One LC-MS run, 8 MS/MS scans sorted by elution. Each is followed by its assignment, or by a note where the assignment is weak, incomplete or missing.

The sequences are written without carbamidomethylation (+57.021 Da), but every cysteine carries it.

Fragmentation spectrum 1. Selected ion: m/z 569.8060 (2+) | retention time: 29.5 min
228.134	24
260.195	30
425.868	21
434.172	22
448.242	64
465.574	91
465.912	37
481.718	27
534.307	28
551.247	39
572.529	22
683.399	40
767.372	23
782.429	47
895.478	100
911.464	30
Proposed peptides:
  AGVETFHHLK: 90%
Modifications: none | Monoisotopic mass: 1137.5931 Da | Matched intensity: 25% | Bonds covered: 4 of 9 | Protein match: Enolase (eno, O66778) | Order not shown by the fragments: A1-V3, T5-F6, L9-K10
Peaks accounted for:
228.134	24	b3
260.195	30	y2
425.868	21	?
434.172	22	?
448.242	64	?
465.574	91	?
465.912	37	?
481.718	27	?
534.307	28	y4
551.247	39	?
572.529	22	?
683.399	40	?
767.372	23	?
782.429	47	y6
895.478	100	?
911.464	30	y7

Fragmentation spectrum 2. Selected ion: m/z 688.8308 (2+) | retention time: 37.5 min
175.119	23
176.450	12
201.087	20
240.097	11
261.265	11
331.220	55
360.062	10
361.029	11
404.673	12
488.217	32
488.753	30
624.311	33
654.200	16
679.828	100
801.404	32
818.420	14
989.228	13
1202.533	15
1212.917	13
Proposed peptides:
  EAAESAPAFGDRR: 99%
Modifications: none | Monoisotopic mass: 1375.6480 Da | Matched intensity: 76% | Bonds covered: 6 of 12 | Protein match: Delta-aminolevulinic acid dehydratase (hemB, O67876) | Order not shown by the fragments: A3-E4, S5-A6, P7-D11
Peaks accounted for:
175.119	23	y1
176.450	12	?
201.087	20	b2
240.097	11	?
261.265	11	?
331.220	55	y2
360.062	10	?
361.029	11	?
404.673	12	?
488.217	32	internal PAFGD
488.753	30	y9²⁺
624.311	33	y12²⁺
654.200	16	?
679.828	100	parent-H2O²⁺
801.404	32	y7-NH3
818.420	14	y7
989.228	13	?
1202.533	15	b12
1212.917	13	?

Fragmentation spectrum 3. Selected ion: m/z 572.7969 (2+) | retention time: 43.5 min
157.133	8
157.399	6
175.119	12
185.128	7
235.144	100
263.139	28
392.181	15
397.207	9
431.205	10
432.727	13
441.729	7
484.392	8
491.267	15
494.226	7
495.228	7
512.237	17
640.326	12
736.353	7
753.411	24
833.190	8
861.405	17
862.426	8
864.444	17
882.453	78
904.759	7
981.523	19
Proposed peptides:
  YVELKDSYK: 99%
Modifications: none | Monoisotopic mass: 1143.5812 Da | Matched intensity: 77% | Bonds covered: 6 of 8 | Protein match: CTP synthase (pyrG, O67353) | Order not shown by the fragments: S7-K9
Peaks accounted for:
157.133	8	?
157.399	6	?
175.119	12	?
185.128	7	?
235.144	100	a2
263.139	28	b2
392.181	15	b3
397.207	9	y3
431.205	10	?
432.727	13	y7-H2O²⁺
441.729	7	y7²⁺
484.392	8	?
491.267	15	y8²⁺
494.226	7	y4-H2O
495.228	7	?
512.237	17	y4
640.326	12	y5
736.353	7	?
753.411	24	y6
833.190	8	?
861.405	17	?
862.426	8	?
864.444	17	y7-H2O
882.453	78	y7
904.759	7	?
981.523	19	y8

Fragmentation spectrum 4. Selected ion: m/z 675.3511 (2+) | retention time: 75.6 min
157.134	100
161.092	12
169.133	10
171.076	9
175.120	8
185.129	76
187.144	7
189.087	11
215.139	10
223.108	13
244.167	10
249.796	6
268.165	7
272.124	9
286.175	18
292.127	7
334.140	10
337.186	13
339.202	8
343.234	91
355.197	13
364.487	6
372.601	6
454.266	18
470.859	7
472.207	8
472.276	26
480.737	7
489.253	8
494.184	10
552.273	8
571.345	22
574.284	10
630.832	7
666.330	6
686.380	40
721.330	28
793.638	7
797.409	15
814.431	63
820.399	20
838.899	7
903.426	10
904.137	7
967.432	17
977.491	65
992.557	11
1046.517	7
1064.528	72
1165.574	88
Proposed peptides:
  ALTSYQDVEPVK: 99%
Modifications: none | Monoisotopic mass: 1348.6874 Da | Matched intensity: 78% | Bonds covered: 8 of 11 | Protein match: DNA polymerase I (polA, O67779) | Order not shown by the fragments: A1-L2, P10-K12
Peaks accounted for:
157.134	100	a2
161.092	12	internal TS-CO
169.133	10	?
171.076	9	internal TS-H2O
175.120	8	?
185.129	76	b2
187.144	7	internal LT-CO
189.087	11	internal TS
215.139	10	internal LT
223.108	13	?
244.167	10	?
249.796	6	?
268.165	7	b3-H2O
272.124	9	?
286.175	18	b3
292.127	7	internal YQ
334.140	10	?
337.186	13	?
339.202	8	?
343.234	91	y3
355.197	13	b4-H2O
364.487	6	?
372.601	6	?
454.266	18	y4-H2O
470.859	7	?
472.207	8	internal QDVE
472.276	26	y4
480.737	7	y8-NH3²⁺
489.253	8	y8²⁺
494.184	10	?
552.273	8	?
571.345	22	y5
574.284	10	y10-H2O²⁺
630.832	7	y11-H2O²⁺
666.330	6	?
686.380	40	y6
721.330	28	?
793.638	7	?
797.409	15	y7-NH3
814.431	63	y7
820.399	20	?
838.899	7	?
903.426	10	?
904.137	7	?
967.432	17	?
977.491	65	y8
992.557	11	?
1046.517	7	y9-H2O
1064.528	72	y9
1165.574	88	y10
Another precursor seems to contribute: VDGIM(ox)VGCETVR [z=2] - y1 175.120, b3 272.124, y6 721.330, y7 820.399, y8 967.432

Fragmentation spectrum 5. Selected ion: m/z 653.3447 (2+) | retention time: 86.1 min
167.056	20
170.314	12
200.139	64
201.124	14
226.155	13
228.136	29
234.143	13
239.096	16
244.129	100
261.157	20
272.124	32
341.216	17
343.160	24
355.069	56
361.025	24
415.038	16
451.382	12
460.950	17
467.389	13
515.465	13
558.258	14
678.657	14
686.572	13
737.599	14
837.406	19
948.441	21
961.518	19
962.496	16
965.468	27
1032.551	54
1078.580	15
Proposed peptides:
  NLLQNAVEYNK: 90%
Modifications: none | Monoisotopic mass: 1304.6725 Da | Matched intensity: 40% | Bonds covered: 4 of 10 | Protein match: histidine kinase (hksP2, O66656) | Order not shown by the fragments: N1-L2, N5-Y9, N10-K11
Peaks accounted for:
167.056	20	?
170.314	12	?
200.139	64	a2
201.124	14	?
226.155	13	?
228.136	29	b2
234.143	13	?
239.096	16	?
244.129	100	y2-NH3
261.157	20	y2
272.124	32	?
341.216	17	b3
343.160	24	?
355.069	56	?
361.025	24	?
415.038	16	?
451.382	12	?
460.950	17	?
467.389	13	?
515.465	13	?
558.258	14	?
678.657	14	?
686.572	13	?
737.599	14	?
837.406	19	y7
948.441	21	y8-NH3
961.518	19	?
962.496	16	?
965.468	27	y8
1032.551	54	?
1078.580	15	?

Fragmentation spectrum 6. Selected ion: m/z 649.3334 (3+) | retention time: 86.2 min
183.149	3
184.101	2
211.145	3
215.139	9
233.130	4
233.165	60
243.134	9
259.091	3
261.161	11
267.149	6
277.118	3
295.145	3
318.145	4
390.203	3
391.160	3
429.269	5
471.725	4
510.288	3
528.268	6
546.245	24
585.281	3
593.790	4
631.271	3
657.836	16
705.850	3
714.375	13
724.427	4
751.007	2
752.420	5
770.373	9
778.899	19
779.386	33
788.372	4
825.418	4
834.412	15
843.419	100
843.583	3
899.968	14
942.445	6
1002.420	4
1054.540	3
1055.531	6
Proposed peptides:
  FIEEIPEEERRELEK: 90%
Modifications: none | Monoisotopic mass: 1944.9793 Da | Matched intensity: 73% | Bonds covered: 6 of 14 | Protein match: Putative L-lysine 2,3-aminomutase aq_1632 (aq_1632, O67554) | Order not shown by the fragments: P6-E12, L13-K15
Peaks accounted for:
183.149	3	internal IP-CO
184.101	2	?
211.145	3	internal IP
215.139	9	internal IE-CO
233.130	4	?
233.165	60	a2
243.134	9	internal IE
259.091	3	internal EE
261.161	11	b2
267.149	6	?
277.118	3	?
295.145	3	?
318.145	4	?
390.203	3	b3
391.160	3	?
429.269	5	?
471.725	4	?
510.288	3	?
528.268	6	?
546.245	24	?
585.281	3	?
593.790	4	?
631.271	3	?
657.836	16	y10²⁺
705.850	3	b11-H2O²⁺
714.375	13	y11²⁺
724.427	4	?
751.007	2	?
752.420	5	?
770.373	9	b12-H2O²⁺
778.899	19	y12²⁺
779.386	33	b12²⁺
788.372	4	?
825.418	4	?
834.412	15	y13-H2O²⁺
843.419	100	y13²⁺
843.583	3	?
899.968	14	y14²⁺
942.445	6	?
1002.420	4	?
1054.540	3	?
1055.531	6	?

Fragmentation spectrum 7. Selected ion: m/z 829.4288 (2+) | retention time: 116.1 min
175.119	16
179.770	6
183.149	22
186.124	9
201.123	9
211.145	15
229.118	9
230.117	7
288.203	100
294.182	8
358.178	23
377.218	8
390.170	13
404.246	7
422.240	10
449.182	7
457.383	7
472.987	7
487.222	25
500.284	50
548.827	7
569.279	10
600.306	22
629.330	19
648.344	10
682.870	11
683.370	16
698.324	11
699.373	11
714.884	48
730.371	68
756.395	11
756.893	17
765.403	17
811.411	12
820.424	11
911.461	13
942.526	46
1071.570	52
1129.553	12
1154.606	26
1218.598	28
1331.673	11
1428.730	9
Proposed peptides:
  AGTPLM(ox)EIVTEPDIR: 75%
  AGTPLM(ox)EIVTEPDLR: 25%
Mass alone cannot separate the I and L versions.
Peaks accounted for, assuming the first:
175.119	16	y1
179.770	6	?
183.149	22	internal PL-CO
186.124	9	?
201.123	9	internal VT
211.145	15	internal PL
229.118	9	internal DI
230.117	7	b3
288.203	100	y2
294.182	8	?
358.178	23	internal PLM(ox)
377.218	8	?
390.170	13	internal LM(ox)E
404.246	7	?
422.240	10	b5-H2O
449.182	7	?
457.383	7	?
472.987	7	?
487.222	25	internal PLM(ox)E
500.284	50	y4
548.827	7	?
569.279	10	b6-H2O
600.306	22	internal PLM(ox)EI
629.330	19	y5
648.344	10	?
682.870	11	?
683.370	16	?
698.324	11	b7-H2O
699.373	11	internal PLM(ox)EIV
714.884	48	y12²⁺
730.371	68	y6
756.395	11	y13-H2O²⁺
756.893	17	y13-NH3²⁺
765.403	17	y13²⁺
811.411	12	b8-H2O
820.424	11	parent-H2O²⁺
911.461	13	?
942.526	46	y8
1071.570	52	y9
1129.553	12	?
1154.606	26	y10-CH4SO
1218.598	28	y10
1331.673	11	y11
1428.730	9	y12

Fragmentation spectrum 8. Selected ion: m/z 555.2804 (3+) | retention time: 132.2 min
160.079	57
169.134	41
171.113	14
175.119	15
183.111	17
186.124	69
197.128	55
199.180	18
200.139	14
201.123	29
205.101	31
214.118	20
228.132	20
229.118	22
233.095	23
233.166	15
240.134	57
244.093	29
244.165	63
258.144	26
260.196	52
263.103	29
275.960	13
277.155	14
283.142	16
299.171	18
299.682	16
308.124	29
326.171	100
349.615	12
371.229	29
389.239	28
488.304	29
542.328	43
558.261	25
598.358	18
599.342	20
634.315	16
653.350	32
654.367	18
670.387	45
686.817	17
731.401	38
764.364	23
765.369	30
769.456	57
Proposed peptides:
  MTPVELDFDQVEKI: 90%
Modifications: none | Monoisotopic mass: 1662.8175 Da | Matched intensity: 29% | Bonds covered: 6 of 13 | Protein match: Transcription termination/antitermination protein NusG (nusG, O67757) | Order not shown by the fragments: M1-T2, P3-E5, L6-F8, D9-Q10, K13-I14
Peaks accounted for:
160.079	57	?
169.134	41	?
171.113	14	?
175.119	15	?
183.111	17	?
186.124	69	?
197.128	55	?
199.180	18	?
200.139	14	?
201.123	29	?
205.101	31	a2
214.118	20	?
228.132	20	?
229.118	22	?
233.095	23	b2
233.166	15	?
240.134	57	?
244.093	29	?
244.165	63	?
258.144	26	?
260.196	52	y2
263.103	29	?
275.960	13	?
277.155	14	?
283.142	16	?
299.171	18	?
299.682	16	y5-H2O²⁺
308.124	29	?
326.171	100	internal PVE
349.615	12	?
371.229	29	y3-H2O
389.239	28	y3
488.304	29	y4
542.328	43	?
558.261	25	b5
598.358	18	y5-H2O
599.342	20	y5-NH3
634.315	16	?
653.350	32	?
654.367	18	?
670.387	45	?
686.817	17	?
731.401	38	y6
764.364	23	?
765.369	30	?
769.456	57	?

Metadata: This one is from Aquifex aeolicus. Shotgun proteomic profiling of the chemolithoautotrophic hyperthermophile Aquifex aeolicus grown on hydrogen, thiosulfate and CO2, to check which carbon fixation enzymes (reverse TCA cycle, putative Wood-Ljungdahl-like pathway) are produced. These two runs are duplicate total-protein extracts prepared with the S-Trap method; there is no experimental contrast. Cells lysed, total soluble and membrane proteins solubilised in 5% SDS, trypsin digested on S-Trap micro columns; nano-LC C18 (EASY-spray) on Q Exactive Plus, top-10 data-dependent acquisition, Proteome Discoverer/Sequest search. Experimental condition: strain: VF5; material: cells; medium: SME mineral medium with H2/CO2 and thiosulfate; time: late exponential phase; extract: soluble fraction. Proteolysis: trypsin. Fragmentation type: HCD.